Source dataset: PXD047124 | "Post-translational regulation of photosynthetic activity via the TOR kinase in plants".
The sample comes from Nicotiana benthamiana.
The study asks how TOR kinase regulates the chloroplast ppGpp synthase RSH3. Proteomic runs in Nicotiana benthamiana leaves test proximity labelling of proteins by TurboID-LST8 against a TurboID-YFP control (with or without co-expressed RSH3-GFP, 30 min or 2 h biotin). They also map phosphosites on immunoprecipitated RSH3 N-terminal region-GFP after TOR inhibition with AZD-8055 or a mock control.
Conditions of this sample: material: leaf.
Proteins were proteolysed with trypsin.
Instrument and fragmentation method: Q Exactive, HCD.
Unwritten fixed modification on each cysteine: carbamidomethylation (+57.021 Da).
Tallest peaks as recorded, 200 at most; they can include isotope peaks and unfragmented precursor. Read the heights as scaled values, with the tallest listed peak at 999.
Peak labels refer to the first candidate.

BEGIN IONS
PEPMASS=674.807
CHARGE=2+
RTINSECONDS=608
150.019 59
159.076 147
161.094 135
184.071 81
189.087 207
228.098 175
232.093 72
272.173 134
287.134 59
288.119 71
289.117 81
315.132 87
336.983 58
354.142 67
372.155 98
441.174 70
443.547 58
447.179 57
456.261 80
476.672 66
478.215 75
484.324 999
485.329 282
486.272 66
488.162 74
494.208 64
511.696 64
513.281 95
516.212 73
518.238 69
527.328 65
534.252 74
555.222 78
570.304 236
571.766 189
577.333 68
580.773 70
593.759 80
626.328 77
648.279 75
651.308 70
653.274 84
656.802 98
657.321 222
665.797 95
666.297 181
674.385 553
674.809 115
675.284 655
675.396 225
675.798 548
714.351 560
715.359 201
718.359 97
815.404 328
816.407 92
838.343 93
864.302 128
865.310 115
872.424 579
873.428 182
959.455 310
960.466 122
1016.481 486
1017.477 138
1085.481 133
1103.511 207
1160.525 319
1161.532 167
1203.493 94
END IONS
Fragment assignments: 272.173 y2+ +PR, 456.261 y4+ +PS, 513.281 y5+ +G, 570.304 y6+ +G, 657.321 y7+ +S, 714.351 y8+ +G, 815.404 y9+ +T, 872.424 y10+ +G, 959.455 y11+ +S, 1016.481 y12+ +G, 1103.511 y13+ +S, 1160.525 y14+ +G, 580.773 y14++, 189.087 b2+ +TS, 1085.481 y13-H2O+, 571.766 y14-H2O++, 228.098 b3-H2O+, 315.132 b4-H2O+, 372.155 b5-H2O+, 516.212 b7-H2O+, 161.094 a2+, 665.797 parent-H2O++, 666.297 parent-NH3++, 674.809 parent++, 159.076 internal-GT, 232.093 internal-SGS, 289.117 internal-SGSG, 715.359 y8+ isotope, 816.407 y9+ isotope, 873.428 y10+ isotope, 960.466 y11+ isotope, 1017.477 y12+ isotope, 1161.532 y14+ isotope
Possible identities:
  TSGSGSGTGSGGPSPR 99%
Calculated monoisotopic mass: 1347.6015 Da | Matched intensity: 53% | Source protein: ALY protein (aly, Q68VB6) | Location: 27-42 | Measured neutral mass: 1347.599 Da | Residues whose order the peaks leave open: T1-S2, P13-S14, P15-R16